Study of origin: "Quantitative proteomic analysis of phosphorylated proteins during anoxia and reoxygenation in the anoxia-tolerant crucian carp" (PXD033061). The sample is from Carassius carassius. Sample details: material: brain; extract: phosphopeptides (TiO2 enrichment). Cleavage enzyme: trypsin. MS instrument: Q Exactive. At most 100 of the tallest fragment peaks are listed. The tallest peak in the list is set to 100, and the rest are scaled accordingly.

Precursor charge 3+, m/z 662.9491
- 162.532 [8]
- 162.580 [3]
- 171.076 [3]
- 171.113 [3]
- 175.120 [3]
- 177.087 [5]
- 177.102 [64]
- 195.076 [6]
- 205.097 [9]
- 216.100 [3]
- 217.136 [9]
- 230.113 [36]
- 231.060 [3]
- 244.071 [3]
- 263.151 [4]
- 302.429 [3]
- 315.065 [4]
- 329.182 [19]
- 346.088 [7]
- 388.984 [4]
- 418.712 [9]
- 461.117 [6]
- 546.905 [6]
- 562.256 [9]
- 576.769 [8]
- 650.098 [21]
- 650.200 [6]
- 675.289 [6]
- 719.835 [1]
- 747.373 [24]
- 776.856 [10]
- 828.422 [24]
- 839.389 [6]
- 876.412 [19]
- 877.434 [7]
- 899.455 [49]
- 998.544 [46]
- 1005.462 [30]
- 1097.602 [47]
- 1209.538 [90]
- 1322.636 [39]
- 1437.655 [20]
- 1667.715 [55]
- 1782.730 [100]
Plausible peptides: {"GFDDDDLGFEEGKSNEGR": "99%"}
Monoisotopic mass: 1985.8239 Da; Error: +0.8 ppm; Backbone bonds with an ion: 12 of 17; Residues the ladder does not order: G1-F2, G12-K13, S14-G17
Fragment matches: 171.113 internal-LG, 175.120 y(1), 177.102 a(2), 205.097 b(2), 231.060 internal-DD, 346.088 internal-DDD, 461.117 internal-DDDD, 562.256 y(5), 576.769 y(10)^2, 747.373 y(7), 776.856 y(14)^2, 876.412 y(8), 1005.462 y(9), 1209.538 y(11), 1322.636 y(12), 1437.655 y(13), 1667.715 y(15), 1782.730 y(16)